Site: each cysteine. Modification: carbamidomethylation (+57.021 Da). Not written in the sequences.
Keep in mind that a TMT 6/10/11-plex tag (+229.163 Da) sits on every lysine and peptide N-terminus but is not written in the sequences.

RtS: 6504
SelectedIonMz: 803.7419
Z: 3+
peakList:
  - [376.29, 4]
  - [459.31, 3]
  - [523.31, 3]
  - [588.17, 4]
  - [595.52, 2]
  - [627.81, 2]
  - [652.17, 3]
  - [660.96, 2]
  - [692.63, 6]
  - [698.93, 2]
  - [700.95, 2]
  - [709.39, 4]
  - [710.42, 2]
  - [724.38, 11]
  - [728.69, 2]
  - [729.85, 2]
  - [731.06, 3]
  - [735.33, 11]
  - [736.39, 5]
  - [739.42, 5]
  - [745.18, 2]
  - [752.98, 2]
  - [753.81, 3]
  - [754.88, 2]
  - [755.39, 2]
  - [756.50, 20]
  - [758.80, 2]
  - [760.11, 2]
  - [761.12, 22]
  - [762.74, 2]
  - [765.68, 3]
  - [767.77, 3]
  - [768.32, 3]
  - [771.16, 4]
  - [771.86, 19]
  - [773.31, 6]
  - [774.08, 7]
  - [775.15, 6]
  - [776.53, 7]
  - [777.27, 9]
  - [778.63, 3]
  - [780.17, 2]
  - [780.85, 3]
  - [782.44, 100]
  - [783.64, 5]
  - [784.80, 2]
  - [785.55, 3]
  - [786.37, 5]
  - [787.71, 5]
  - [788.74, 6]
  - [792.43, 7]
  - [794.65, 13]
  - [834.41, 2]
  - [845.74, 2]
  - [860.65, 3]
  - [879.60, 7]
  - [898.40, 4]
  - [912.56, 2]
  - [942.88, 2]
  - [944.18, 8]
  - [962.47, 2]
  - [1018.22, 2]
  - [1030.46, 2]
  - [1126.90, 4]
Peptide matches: {"KMEMEM[Oxidation]EQVFEM[Oxidation]K": 0.40, "KMEM[Oxidation]EMEQVFEM[Oxidation]K": 0.30, "KM[Oxidation]EMEMEQVFEM[Oxidation]K": 0.30}
The fragments leave the site open.
Source protein: Septin-7 (Septin7, O55131)
Position in protein: 351-363
Precursor neutral mass: 2408.204 Da
Interpreted peaks for the first candidate:
376.29  y1
523.31  y2
898.40  y5
756.50  b8++
879.60  b10++

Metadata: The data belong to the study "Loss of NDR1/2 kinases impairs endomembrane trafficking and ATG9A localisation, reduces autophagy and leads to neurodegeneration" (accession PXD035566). The material is from Mus musculus. The study asks how loss of the kinases NDR1 and NDR2 in neurons affects brain proteostasis, endocytosis and autophagy. Hippocampi from five neuron-specific Ndr1/2 double knockout mice and five control littermates at postnatal day 20 were TMT 10-plex labelled and analysed for total proteome and phosphoproteome. Only two runs are deposited: one high-pH fraction of the total proteome acquired with two fragmentation methods. Recorded for this sample: strain: C57BL/6J background; material: hippocampus; time: postnatal day 20; extract: total proteome (phospho-enrichment flow-through), high-pH reversed-phase fraction; tmt mix: 5 control and 5 Ndr1/2 double knockout hippocampi; fraction: high-pH fraction 4. Protease used: trypsin. Tandem mass spectra were obtained on Orbitrap Eclipse by means of CID fragmentation. The fragment scans are low resolution (about ±0.5 m/z).